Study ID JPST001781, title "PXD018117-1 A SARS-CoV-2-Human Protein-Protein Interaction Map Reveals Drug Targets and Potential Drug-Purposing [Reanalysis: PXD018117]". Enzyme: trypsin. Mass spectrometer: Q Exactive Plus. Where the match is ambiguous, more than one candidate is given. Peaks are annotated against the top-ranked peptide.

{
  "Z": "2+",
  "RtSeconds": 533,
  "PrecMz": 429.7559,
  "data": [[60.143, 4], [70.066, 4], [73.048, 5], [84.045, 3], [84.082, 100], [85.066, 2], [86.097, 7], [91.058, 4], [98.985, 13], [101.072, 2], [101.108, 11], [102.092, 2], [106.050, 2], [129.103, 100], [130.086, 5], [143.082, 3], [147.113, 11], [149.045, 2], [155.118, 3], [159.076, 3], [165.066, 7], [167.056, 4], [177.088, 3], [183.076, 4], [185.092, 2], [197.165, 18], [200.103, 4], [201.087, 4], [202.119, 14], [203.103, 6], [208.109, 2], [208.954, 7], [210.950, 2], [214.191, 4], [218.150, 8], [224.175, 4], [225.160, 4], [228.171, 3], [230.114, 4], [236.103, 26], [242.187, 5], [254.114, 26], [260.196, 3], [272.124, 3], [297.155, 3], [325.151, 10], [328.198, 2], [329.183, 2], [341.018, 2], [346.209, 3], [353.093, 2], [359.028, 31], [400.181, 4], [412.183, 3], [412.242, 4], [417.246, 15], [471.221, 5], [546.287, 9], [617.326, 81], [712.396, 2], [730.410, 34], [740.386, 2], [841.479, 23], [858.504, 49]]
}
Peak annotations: 147.113 y1, 218.150 y2, 346.209 y3, 417.246 y4, 546.287 y5, 617.326 y6, 730.410 y7, 242.187 b2, 712.396 b7, 129.103 y1-H2O, 130.086 y1-NH3, 328.198 y3-H2O, 329.183 y3-NH3, 224.175 b2-H2O, 225.160 b2-NH3, 101.108 a1, 214.191 a2, 858.504 precursor, 254.114 int. AEA-H2O, 272.124 int. AEA, 400.181 int. AEAQ, 84.045 imm(E-H2O), 84.082 imm(K-NH3), 86.097 imm(L/I), 101.072 imm(Q)
Sequences that fit:
  KIAEAQAK (99%)
Monoisotopic mass: 857.4971 Da
Intensity explained: 67%
Cleavages seen: 7 of 7
Observed mass: 857.497 Da
Stretches of unproven order: none